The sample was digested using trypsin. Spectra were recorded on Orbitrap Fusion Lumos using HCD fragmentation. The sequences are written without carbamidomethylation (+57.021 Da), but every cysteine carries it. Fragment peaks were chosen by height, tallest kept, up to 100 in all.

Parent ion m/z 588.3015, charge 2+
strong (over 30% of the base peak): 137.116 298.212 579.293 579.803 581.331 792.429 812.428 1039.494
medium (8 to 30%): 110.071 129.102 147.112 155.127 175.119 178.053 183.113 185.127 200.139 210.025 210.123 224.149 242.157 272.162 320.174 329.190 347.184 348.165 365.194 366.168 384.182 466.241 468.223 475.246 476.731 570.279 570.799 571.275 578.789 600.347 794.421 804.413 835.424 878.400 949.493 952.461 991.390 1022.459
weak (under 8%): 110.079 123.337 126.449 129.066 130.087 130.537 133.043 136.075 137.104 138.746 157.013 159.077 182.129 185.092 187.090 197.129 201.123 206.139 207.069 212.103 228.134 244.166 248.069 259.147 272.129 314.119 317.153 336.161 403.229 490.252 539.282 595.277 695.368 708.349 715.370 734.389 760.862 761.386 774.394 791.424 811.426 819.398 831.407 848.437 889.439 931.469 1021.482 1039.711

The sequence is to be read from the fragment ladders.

The neutral mass of the precursor (m/z 588.3015, 2+) is 1174.588 Da.

With water plus a proton (19.018) as the starting point, the y ladder from the C-terminus reads:
y1 185.127: +166.109 = R(+10.01)
y2 298.212: +113.085 = L/I
y 581.331: +283.119 = a gap that may be P + W (this step gives no order)
y 695.368: +114.037 = N
y 792.429: +97.061 = P
y 952.461: +160.032 = C(+57.02)
y 1039.494: +87.033 = S
From the last y ion up to MH+: 136.10 = K(+8.01)

With a proton (1.007) as the starting point, the b ladder from the N-terminus reads:
b 224.149: +223.142 = an open gap
b 384.182: +160.033 = C(+57.02)
b 595.277: +211.095 = a gap that may be N + P (this step gives no order)
b 878.400: +283.123 = a gap that may be P + W (this step gives no order)
Last b ion to whole peptide (MH+, less water): 279.19 = an open gap

That gives K[Label:13C(6)15N(2)]SCPN{283.123}LR[Label:13C(6)15N(4)]; these steps do not settle the rest. L is written for L/I.

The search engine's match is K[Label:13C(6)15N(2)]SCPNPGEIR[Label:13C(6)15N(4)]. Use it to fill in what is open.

283.123 Da is PGE, whose residues add up to 283.117.
The peptide's calculated mass is 1174.588 Da.

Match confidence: almost certain
Peak identities:
133.043  imm. C(cam)
185.127  y1
206.139  b2-H2O
224.149  b2
298.212  y2
366.168  b3-H2O
384.182  b3
468.223  y8-NH3²⁺
476.731  y8²⁺
579.293  precursor-H2O²⁺
581.331  y5
595.277  b5
695.368  y6
792.429  y7
878.400  b8
952.461  y8
1021.482  y9-H2O
1022.459  y9-NH3
1039.494  y9